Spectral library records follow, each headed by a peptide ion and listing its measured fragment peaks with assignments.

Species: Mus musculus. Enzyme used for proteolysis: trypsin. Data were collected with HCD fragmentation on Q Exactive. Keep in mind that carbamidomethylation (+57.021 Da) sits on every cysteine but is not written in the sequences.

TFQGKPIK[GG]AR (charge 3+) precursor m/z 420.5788
m/z 101.071 (I=227) imm(Q)
m/z 102.055 (I=22)
m/z 110.071 (I=58)
m/z 115.050 (I=86)
m/z 120.081 (I=390) imm(F)
m/z 129.102 (I=716)
m/z 130.086 (I=60)
m/z 136.075 (I=112)
m/z 141.102 (I=82)
m/z 147.112 (I=80)
m/z 149.023 (I=22)
m/z 161.092 (I=23)
m/z 165.102 (I=62)
m/z 168.076 (I=110)
m/z 169.096 (I=22)
m/z 171.076 (I=21)
m/z 175.119 (I=90) y1
m/z 176.106 (I=75)
m/z 177.101 (I=24)
m/z 183.150 (I=27)
m/z 186.124 (I=145) internal GK
m/z 203.117 (I=35)
m/z 207.112 (I=33)
m/z 211.063 (I=19)
m/z 221.128 (I=999) a2
m/z 246.156 (I=57) y2
m/z 249.099 (I=23)
m/z 249.123 (I=100) b2
m/z 249.159 (I=24)
m/z 275.170 (I=17)
m/z 276.134 (I=93) internal FQ
m/z 287.041 (I=55)
m/z 296.172 (I=80)
m/z 305.051 (I=70)
m/z 307.143 (I=24)
m/z 308.807 (I=20)
m/z 324.802 (I=300)
m/z 326.796 (I=144)
m/z 326.961 (I=64)
m/z 338.686 (I=31)
m/z 342.817 (I=25)
m/z 344.808 (I=69)
m/z 349.718 (I=214) y5(2+)
m/z 375.551 (I=21)
m/z 386.896 (I=22) y9(3+)
m/z 391.716 (I=87)
m/z 413.765 (I=69) y6(2+)
m/z 442.276 (I=29) y7(2+)
m/z 452.263 (I=27)
m/z 475.196 (I=27)
m/z 488.293 (I=135) y3
m/z 497.301 (I=325)
m/z 497.795 (I=593) y8-17(2+)
m/z 500.787 (I=20)
m/z 506.309 (I=119) y8(2+)
m/z 524.218 (I=20)
m/z 536.310 (I=60)
m/z 546.299 (I=20)
m/z 562.323 (I=24)
m/z 579.831 (I=65)
m/z 601.376 (I=59) y4
m/z 698.431 (I=758) y5
m/z 730.997 (I=32)
m/z 883.556 (I=26)
ID confidence: 99%

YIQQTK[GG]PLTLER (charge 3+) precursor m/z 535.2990
m/z 115.050 (I=19)
m/z 115.087 (I=17)
m/z 119.050 (I=17)
m/z 120.056 (I=82)
m/z 120.080 (I=85)
m/z 121.065 (I=17)
m/z 123.080 (I=14)
m/z 124.156 (I=15)
m/z 129.103 (I=98)
m/z 136.065 (I=25)
m/z 136.076 (I=730) imm(Y)
m/z 141.102 (I=58)
m/z 146.092 (I=26)
m/z 147.044 (I=29)
m/z 164.046 (I=91)
m/z 175.119 (I=121) y1
m/z 183.149 (I=86) internal PL-28
m/z 185.165 (I=27)
m/z 199.180 (I=21)
m/z 211.144 (I=58) internal PL
m/z 215.138 (I=20) internal LT
m/z 239.115 (I=43)
m/z 240.098 (I=59)
m/z 249.159 (I=516) a2
m/z 257.124 (I=53) internal QQ
m/z 271.139 (I=27)
m/z 277.152 (I=96) b2
m/z 299.060 (I=17)
m/z 304.163 (I=20) y2
m/z 309.155 (I=21)
m/z 323.135 (I=18)
m/z 335.125 (I=29)
m/z 340.160 (I=70) internal QQT-18
m/z 341.147 (I=29)
m/z 344.190 (I=18) internal TK[GG]
m/z 358.173 (I=17) internal QQT
m/z 364.720 (I=107) y6(2+)
m/z 386.212 (I=17)
m/z 405.212 (I=91) b3
m/z 410.145 (I=20)
m/z 417.247 (I=80) y3
m/z 467.659 (I=17)
m/z 485.788 (I=66) y7(2+)
m/z 518.294 (I=296) y4
m/z 549.190 (I=26)
m/z 554.320 (I=21) internal PLTLE
m/z 559.736 (I=24)
m/z 591.734 (I=56)
m/z 605.727 (I=50)
m/z 616.305 (I=30) b5-18
m/z 631.380 (I=140) y5
m/z 641.269 (I=32)
m/z 655.370 (I=100) y10-18(2+)
m/z 655.861 (I=71) y10-17(2+)
m/z 680.356 (I=20)
m/z 710.414 (I=54) y6-18
m/z 728.429 (I=999) y6
m/z 731.817 (I=31)
m/z 736.395 (I=25)
m/z 739.337 (I=23)
m/z 745.429 (I=20)
m/z 757.346 (I=20)
m/z 970.573 (I=26) y7
m/z 1071.612 (I=25) y8
ID confidence: 99%

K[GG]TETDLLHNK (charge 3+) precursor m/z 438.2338
m/z 101.071 (I=78)
m/z 102.055 (I=116) imm(E)
m/z 110.071 (I=374) imm(H)
m/z 113.071 (I=45)
m/z 115.050 (I=239)
m/z 120.081 (I=80)
m/z 129.102 (I=335) y1-18
m/z 130.087 (I=99) y1-17
m/z 131.082 (I=89) y2(2+)
m/z 136.076 (I=474)
m/z 141.102 (I=433)
m/z 147.113 (I=105) y1
m/z 158.093 (I=99)
m/z 175.119 (I=111)
m/z 199.611 (I=160) y3(2+)
m/z 201.124 (I=91)
m/z 203.103 (I=120)
m/z 231.098 (I=84)
m/z 244.129 (I=45) y2-17
m/z 251.147 (I=126)
m/z 252.109 (I=135)
m/z 256.152 (I=91) y4(2+)
m/z 261.155 (I=386) y2
m/z 312.695 (I=235) y5(2+)
m/z 344.192 (I=81) b2
m/z 376.195 (I=340)
m/z 385.147 (I=91)
m/z 394.543 (I=120)
m/z 398.214 (I=635) y3
m/z 400.222 (I=131)
m/z 413.222 (I=207)
m/z 419.226 (I=999)
m/z 423.229 (I=79)
m/z 450.642 (I=110)
m/z 450.842 (I=112)
m/z 463.863 (I=102)
m/z 467.464 (I=82)
m/z 468.049 (I=101)
m/z 468.248 (I=208)
m/z 468.448 (I=207)
m/z 473.237 (I=78) b3
m/z 476.247 (I=134) y8-18(2+)
m/z 485.257 (I=46) y8(2+)
m/z 496.261 (I=86)
m/z 501.277 (I=426)
m/z 511.299 (I=352) y4
m/z 526.774 (I=81) b8(2+)
m/z 535.779 (I=176) y9(2+)
m/z 540.771 (I=80)
m/z 551.780 (I=47)
m/z 573.543 (I=78)
m/z 573.794 (I=81)
m/z 575.268 (I=80)
m/z 590.816 (I=78)
m/z 591.314 (I=82)
m/z 599.822 (I=231)
m/z 614.277 (I=47)
m/z 624.379 (I=124) y5
m/z 632.293 (I=186)
m/z 689.312 (I=173) b5
m/z 739.408 (I=191) y6
m/z 745.379 (I=135)
m/z 802.397 (I=80) b6
m/z 840.456 (I=147) y7
ID confidence: 99%

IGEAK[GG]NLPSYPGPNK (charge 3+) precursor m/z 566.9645
m/z 120.081 (I=343)
m/z 124.039 (I=61)
m/z 129.102 (I=338) y1-18
m/z 136.076 (I=539) imm(Y)
m/z 141.065 (I=396)
m/z 141.102 (I=74)
m/z 147.112 (I=94) y1
m/z 159.076 (I=255) internal GE-28
m/z 159.090 (I=57)
m/z 171.113 (I=117) b2
m/z 175.119 (I=99)
m/z 187.072 (I=279) internal GE
m/z 207.112 (I=82)
m/z 235.107 (I=114)
m/z 256.645 (I=115) y5(2+)
m/z 271.140 (I=65)
m/z 358.206 (I=223) y3
m/z 393.247 (I=75)
m/z 408.174 (I=68)
m/z 415.231 (I=230) y4
m/z 430.219 (I=105) y8(2+)
m/z 466.771 (I=93)
m/z 495.265 (I=69)
m/z 500.246 (I=75) internal GEAK[GG]
m/z 512.283 (I=999) y5
m/z 513.295 (I=98)
m/z 592.836 (I=82)
m/z 597.164 (I=297)
m/z 597.339 (I=121)
m/z 601.675 (I=89)
m/z 601.834 (I=104)
m/z 604.677 (I=394)
m/z 604.838 (I=277)
m/z 607.834 (I=92)
m/z 612.354 (I=99)
m/z 615.175 (I=130)
m/z 615.343 (I=230)
m/z 623.019 (I=95)
m/z 664.182 (I=84)
m/z 675.348 (I=113) y6
m/z 727.373 (I=125) b6
m/z 731.966 (I=79)
m/z 762.379 (I=229) y7
m/z 785.487 (I=252)
m/z 840.448 (I=76)
m/z 859.431 (I=921) y8
ID confidence: 99%